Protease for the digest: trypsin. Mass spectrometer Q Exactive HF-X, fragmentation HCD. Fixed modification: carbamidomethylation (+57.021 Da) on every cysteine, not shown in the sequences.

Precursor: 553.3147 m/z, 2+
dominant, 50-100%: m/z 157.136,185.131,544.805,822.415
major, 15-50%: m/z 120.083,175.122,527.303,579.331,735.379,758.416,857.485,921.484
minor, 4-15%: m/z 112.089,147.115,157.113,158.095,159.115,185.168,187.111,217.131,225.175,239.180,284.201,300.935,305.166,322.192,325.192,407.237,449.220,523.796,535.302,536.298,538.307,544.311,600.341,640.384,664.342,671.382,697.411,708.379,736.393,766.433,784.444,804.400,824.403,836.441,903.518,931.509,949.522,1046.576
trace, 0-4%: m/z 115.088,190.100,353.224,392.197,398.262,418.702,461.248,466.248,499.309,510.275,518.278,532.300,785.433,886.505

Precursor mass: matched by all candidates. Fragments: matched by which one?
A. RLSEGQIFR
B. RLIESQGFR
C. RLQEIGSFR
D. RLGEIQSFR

Candidate C, RLQEIGSFR. The counts of b and y ions that match are 7 for A, 7 for B, 12 for C and 8 for D.

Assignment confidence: 0.90
Fragment matches: 112.09 -> imm R-NH3, 120.08 -> imm F, 158.10 -> y1-NH3, 175.12 -> y1, 305.17 -> y2-NH3, 322.19 -> y2, 392.20 -> y3-NH3, 398.26 -> b3, 449.22 -> y4-NH3, 466.25 -> y4, 499.31 -> a4, 510.28 -> b4-NH3, 527.30 -> b4, 544.31 -> parent-H2O^2+, 544.81 -> parent-NH3^2+, 579.33 -> y5, 640.38 -> b5, 697.41 -> b6, 708.38 -> y6, 766.43 -> b7-H2O, 784.44 -> b7, 836.44 -> y7, 903.52 -> a8, 931.51 -> b8, 949.52 -> y8
Further peaks fit a co-eluting peptide: ALVSAEQM(ox)LK (2+, m/z 553.31): 147.12 -> y1, 185.13 -> b2, 284.20 -> b3, 407.24 -> y3, 535.30 -> y4, 664.34 -> y5, 735.38 -> y6, 822.42 -> y7, 921.48 -> y8